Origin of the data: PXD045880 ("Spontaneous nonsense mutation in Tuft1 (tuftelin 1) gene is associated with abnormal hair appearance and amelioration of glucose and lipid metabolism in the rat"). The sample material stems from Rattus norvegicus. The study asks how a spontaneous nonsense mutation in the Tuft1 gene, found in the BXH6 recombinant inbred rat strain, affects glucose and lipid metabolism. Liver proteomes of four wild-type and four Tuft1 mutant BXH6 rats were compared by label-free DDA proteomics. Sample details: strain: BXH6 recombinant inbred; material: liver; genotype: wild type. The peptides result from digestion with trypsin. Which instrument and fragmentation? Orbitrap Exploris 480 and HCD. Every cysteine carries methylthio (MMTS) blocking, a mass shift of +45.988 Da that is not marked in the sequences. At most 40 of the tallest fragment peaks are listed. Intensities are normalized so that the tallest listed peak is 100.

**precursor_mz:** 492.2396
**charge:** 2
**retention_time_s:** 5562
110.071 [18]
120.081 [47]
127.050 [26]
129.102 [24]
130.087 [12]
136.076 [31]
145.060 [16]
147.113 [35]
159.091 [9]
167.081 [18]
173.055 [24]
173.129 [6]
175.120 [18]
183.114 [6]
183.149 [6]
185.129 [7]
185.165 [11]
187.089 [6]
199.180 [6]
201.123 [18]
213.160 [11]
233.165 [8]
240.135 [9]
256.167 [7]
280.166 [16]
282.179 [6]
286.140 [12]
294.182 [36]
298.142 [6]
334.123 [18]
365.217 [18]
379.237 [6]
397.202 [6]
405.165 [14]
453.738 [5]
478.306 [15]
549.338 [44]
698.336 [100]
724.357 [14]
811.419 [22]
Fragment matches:
| m/z | ion |
|---|---|
| 147.113 | y1 |
| 294.182 | y2 |
| 365.217 | y3 |
| 478.306 | y4 |
| 549.338 | y5 |
| 698.336 | y6 |
| 811.419 | y7 |
| 173.055 | b2 |
| 286.140 | b3 |
| 129.102 | y1-H2O |
| 130.087 | y1-NH3 |
| 145.060 | a2 |
| 185.129 | int(AL) |
| 256.167 | int(ALA) |
| 334.123 | int(LCA) |
| 405.165 | int(CALA) |
| 120.081 | imm F |
Proposed peptide: GDLCALAFK
Match probability: 0.99
Next best: none
Modified residues: only the fixed ones
Error: +3.1 ppm
Explained intensity: 63%
Bond coverage: 7 of 8
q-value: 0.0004
Protein's organism: Rattus norvegicus
Measured neutral mass: 982.465 Da